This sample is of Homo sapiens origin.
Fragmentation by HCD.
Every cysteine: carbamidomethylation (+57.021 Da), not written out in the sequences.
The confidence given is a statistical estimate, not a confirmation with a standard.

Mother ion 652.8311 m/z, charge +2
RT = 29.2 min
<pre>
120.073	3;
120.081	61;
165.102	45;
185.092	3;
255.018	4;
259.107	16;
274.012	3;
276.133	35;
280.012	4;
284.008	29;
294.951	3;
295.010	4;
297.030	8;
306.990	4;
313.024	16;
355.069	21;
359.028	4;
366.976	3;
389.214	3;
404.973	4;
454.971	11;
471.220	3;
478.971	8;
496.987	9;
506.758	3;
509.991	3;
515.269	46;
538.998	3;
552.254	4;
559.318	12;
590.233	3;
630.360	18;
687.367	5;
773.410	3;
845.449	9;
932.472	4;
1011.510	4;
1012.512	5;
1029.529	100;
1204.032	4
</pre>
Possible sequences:
1. FQPSSQAGLNQK | firm, 99%
Modifications: none
Chemical formula: C56H89N17O19
Calculated monoisotopic mass: 1303.6521 Da
Precursor error: -3.4 ppm
Intensity explained: 61%
Bond coverage: 6 of 11
Source protein: Mediator of RNA polymerase II transcription subunit 10 (MED10, Q9BTT4)
Residues: 29-40
Measured neutral mass: 1303.648 Da
Residues the ladder does not order: F1-Q2, S5-Q6, G8-L9, N10-K12
Annotated peaks:
imm(F) 120.081
PS internal 185.092
b2-NH3 259.107
b2 276.133
y3 389.214
PSSQA internal 471.220
y10-NH3^2+ 506.758
y10^2+ 515.269
y5 559.318
y6 630.360
y8 845.449
y9 932.472
y10-H2O 1011.510
y10-NH3 1012.512
y10 1029.529